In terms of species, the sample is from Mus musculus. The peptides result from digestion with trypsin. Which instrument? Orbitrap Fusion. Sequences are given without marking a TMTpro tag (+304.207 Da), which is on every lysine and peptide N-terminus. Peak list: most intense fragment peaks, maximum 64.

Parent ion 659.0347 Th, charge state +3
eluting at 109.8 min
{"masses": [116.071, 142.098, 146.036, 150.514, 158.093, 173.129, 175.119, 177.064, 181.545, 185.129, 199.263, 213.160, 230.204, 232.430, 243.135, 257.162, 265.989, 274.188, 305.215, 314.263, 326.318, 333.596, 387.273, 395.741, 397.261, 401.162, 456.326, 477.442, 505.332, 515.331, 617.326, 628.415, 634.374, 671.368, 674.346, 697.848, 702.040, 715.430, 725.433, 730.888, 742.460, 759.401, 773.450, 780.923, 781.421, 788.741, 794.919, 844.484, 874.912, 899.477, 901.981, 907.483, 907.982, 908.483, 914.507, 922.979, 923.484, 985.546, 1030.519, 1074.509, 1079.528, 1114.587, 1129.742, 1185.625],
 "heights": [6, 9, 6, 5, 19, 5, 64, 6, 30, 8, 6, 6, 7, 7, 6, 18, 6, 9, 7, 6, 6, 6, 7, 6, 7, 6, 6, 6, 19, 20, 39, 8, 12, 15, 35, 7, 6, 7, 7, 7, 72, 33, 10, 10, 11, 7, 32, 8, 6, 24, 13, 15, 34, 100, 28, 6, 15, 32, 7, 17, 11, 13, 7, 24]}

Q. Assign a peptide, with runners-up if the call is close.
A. SLERAEAGDNLGALVR (confidence 0.99)

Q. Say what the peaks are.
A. 158.09 is y1-NH3, 175.12 is y1, 185.13 is AL internal, 213.16 is LV internal, 243.14 is LE internal, 257.16 is y2-NH3, 274.19 is y2, 305.22 is whole tag, 387.27 is y3, 395.74 is b4^2+, 505.33 is b2, 515.33 is y5, 617.33 is b9^2+, 628.42 is y6, 634.37 is b3, 671.37 is y13^2+, 674.35 is b10^2+, 725.43 is y7-NH3, 730.89 is b11^2+, 742.46 is y7, 759.40 is b12^2+, 773.45 is b4-NH3, 794.92 is b13^2+, 844.48 is b5-NH3, 914.51 is y9, 985.55 is y10, 1114.59 is y11, 1185.63 is y12

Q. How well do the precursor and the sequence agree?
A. m/z calculated: 659.0346. Resulting error: +0.2 ppm.

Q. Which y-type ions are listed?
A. y1, y2, y3, y5, y6, y7, y9, y10, y11, y12 and y13.

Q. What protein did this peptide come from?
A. Elongation factor Tu, mitochondrial (Tufm, Q8BFR5), residues 312 to 327.